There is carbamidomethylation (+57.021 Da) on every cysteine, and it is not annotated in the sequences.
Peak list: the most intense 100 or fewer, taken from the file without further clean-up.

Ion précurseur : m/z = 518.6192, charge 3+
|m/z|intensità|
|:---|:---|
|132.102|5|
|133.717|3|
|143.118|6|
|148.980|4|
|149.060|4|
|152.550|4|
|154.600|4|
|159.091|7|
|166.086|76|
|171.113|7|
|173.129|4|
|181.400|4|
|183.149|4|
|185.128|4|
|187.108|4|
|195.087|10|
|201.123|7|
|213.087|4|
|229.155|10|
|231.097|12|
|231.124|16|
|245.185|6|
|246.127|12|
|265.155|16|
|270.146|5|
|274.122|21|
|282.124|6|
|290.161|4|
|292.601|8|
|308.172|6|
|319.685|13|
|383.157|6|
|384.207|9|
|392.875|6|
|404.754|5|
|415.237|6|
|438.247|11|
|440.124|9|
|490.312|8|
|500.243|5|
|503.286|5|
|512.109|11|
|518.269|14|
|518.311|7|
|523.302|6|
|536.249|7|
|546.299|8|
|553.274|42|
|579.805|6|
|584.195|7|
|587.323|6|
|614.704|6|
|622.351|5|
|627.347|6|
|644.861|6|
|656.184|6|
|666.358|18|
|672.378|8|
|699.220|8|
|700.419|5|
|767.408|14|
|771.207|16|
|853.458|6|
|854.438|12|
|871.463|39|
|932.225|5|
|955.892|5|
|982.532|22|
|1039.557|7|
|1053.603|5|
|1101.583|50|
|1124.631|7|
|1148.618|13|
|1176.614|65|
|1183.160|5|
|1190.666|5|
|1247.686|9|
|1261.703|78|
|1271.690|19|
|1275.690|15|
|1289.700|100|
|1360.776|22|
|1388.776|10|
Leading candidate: [Gln->pyro-Glu]-QGLRDITSKHGIVF
ID confidence: 0.99
Not ruled out: none in contention
Modified residues: cyclisation to pyroglutamate on the N-terminus; Theoretical neutral mass: 1552.8362 Da; Mass error: -0.3 ppm; Intensity explained: 62%; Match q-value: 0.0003; Source protein: Probable 4-aminobutyrate aminotransferase, mitochondrial (gta-1, Q21217); Protein positions: 294-307; Species: Caenorhabditis elegans; Residues the ladder does not order: Q1-R4, H10-G11
Annotated peaks:
  143.118 internal-GL-CO
  166.086 y1
  171.113 internal-GL
  195.087 internal-HG
  265.155 y2
  308.172 internal-HGI
  384.207 b7++
  438.247 b4
  536.249 b5-NH3
  553.274 b5
  579.805 b11-H2O++
  666.358 b6
  700.419 y6
  767.408 b7
  854.438 b8
  871.463 y8-NH3
  982.532 b9
  1101.583 b10-H2O
  1148.618 a11
  1176.614 b11
  1261.703 a12
  1271.690 b12-H2O
  1289.700 b12
  1360.776 a13
  1388.776 b13

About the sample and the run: The sample was taken from Caenorhabditis elegans. Sample details: strain: syp-4::ha(ie29); gfp::cosa-1(meIs8); genotype: HA-tagged SYP-4, GFP-tagged COSA-1; material: meiotic nuclei from germline; time: young adult (48 hours after L1); medium: peptone-enriched nematode growth medium with E. coli OP50; treatment: bait: anti-HA antibody (SYP-4::HA); extract: anti-HA immunoprecipitation, in-gel digestion. Cleaved with chymotrypsin.